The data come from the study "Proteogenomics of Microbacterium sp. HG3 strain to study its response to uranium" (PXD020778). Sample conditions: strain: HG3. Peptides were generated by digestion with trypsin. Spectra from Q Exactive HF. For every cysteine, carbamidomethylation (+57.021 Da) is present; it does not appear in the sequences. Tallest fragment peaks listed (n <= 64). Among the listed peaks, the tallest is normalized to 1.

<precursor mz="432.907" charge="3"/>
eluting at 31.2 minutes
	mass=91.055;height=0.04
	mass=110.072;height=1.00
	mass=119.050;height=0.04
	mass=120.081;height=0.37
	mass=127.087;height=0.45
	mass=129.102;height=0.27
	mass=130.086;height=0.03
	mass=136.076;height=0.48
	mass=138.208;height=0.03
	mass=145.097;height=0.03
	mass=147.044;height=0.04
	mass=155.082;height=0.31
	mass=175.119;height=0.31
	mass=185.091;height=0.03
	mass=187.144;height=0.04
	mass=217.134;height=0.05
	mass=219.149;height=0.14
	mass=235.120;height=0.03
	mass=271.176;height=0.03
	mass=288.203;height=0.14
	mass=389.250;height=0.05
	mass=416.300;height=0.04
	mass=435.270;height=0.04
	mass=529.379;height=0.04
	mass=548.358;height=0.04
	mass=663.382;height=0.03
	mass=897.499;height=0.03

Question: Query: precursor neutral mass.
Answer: The expression (m/z − 1.00728) × 3 evaluates to 1295.699 Da.

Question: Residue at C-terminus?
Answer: Arginine (R)

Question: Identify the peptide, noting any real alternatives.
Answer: {"HPGKDVDIFLR": "99%"}

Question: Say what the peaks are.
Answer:
| m/z | ion |
|---|---|
| 175.119 | y1 |
| 288.203 | y2 |
| 435.270 | y3 |
| 548.358 | y4 |
| 663.382 | y5 |
| 235.120 | b2 |
| 271.176 | y2-NH3 |
| 127.087 | internal PG-CO |
| 155.082 | internal PG |
| 110.072 | immonium H |
| 120.081 | immonium F |